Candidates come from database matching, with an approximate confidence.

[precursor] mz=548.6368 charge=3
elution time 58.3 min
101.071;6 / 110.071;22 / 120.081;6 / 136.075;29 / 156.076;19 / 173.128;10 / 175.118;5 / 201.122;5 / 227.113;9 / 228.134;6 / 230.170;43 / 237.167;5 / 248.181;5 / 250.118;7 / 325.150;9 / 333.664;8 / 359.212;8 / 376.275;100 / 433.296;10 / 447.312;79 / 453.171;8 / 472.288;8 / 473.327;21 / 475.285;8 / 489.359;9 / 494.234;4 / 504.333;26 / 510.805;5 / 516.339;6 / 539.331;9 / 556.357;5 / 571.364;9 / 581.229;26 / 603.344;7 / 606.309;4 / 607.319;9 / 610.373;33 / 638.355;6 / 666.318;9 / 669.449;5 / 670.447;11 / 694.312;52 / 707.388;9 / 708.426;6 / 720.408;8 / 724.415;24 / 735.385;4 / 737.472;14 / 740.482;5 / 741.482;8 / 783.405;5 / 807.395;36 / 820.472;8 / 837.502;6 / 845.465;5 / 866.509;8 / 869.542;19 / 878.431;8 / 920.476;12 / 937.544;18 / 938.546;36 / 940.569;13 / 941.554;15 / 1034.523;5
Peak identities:
  376.275 y1+ +K[+229.1629]
  447.312 y2+ +A
  610.373 y3+ +Y
  724.415 y4+ +N
  837.502 y5+ +L
  453.171 b4+
  581.229 b5+ +Q
  694.312 b6+ +L
  807.395 b7+ +L
  920.476 b8+ +L
  1034.523 b9+ +N
  707.388 y4-NH3+
  820.472 y5-NH3+
  666.318 a6+
  228.134 LN internal
  494.234 HDQL internal
  101.071 immonium Q
  110.071 immonium H
  136.075 immonium Y
  230.170 cleaved tag
Match: AEHDQLLLNYAK[+229.1629], probability 0.99
Modified residues: a TMT 6/10/11-plex tag on K12
Precursor error: +0.2 ppm
Intensity explained: 55%
Backbone bonds with an ion: 8 of 11
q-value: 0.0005
Order not shown by the fragments: A1-D4

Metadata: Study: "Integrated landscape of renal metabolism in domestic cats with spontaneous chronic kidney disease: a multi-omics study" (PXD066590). This one is from Felis catus. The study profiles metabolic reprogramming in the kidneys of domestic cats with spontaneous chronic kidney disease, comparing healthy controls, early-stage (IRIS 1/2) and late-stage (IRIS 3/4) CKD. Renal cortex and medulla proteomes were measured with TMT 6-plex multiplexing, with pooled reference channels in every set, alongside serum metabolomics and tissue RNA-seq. The sample: material: kidney cortex. Proteolysis: trypsin. Mass spectrometer used: Orbitrap Fusion Lumos.